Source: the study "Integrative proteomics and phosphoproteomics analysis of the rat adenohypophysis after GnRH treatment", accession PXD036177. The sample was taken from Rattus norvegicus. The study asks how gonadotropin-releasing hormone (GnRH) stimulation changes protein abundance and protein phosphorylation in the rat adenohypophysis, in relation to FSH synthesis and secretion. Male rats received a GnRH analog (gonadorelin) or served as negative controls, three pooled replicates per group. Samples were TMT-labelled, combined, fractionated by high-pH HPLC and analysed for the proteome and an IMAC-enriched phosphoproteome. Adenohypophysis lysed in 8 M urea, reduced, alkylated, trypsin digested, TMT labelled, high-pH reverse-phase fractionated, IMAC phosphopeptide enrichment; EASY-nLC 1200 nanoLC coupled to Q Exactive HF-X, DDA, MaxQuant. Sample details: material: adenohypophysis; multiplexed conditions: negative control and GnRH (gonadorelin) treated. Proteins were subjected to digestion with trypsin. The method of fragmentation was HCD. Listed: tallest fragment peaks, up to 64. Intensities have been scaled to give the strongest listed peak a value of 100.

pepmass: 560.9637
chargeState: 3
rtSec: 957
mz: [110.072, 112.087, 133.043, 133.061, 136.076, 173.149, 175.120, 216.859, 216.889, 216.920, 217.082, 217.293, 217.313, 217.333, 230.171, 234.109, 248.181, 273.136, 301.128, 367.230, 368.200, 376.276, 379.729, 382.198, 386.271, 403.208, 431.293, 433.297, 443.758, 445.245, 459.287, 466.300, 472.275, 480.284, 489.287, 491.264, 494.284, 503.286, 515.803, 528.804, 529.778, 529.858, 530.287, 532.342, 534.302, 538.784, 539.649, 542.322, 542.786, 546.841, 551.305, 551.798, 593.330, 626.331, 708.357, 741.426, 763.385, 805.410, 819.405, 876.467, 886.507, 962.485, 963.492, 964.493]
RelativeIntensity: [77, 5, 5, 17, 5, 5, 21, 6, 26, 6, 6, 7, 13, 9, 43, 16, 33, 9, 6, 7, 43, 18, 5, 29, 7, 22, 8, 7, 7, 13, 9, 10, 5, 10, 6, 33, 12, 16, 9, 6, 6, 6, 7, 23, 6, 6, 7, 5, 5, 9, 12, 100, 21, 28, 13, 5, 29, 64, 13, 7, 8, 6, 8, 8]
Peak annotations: y1 376.276 | y2 433.297 | y3 593.330 | y4 708.357 | y5 805.410 | y5++ 403.208 | b1 367.230 | b2 466.300 | b3 626.331 | b4 763.385 | b4++ 382.198 | b5 876.467 | imm. H 110.072 | imm. C(cam) 133.043 | whole tag 230.171
First choice: [TMT6plex]-HVC[Carbamidomethyl]HIPDC[Carbamidomethyl]GK[TMT6plex]
Match confidence: 99%
Formula: C66[13C]8H119N19[15N]2O19S2 | Calculated monoisotopic mass: 1679.8642 Da | Protein match: Sp2 transcription factor (Sp2, A0ABK0LHR3) | Position in protein: 548-557 | Taxon: Rattus norvegicus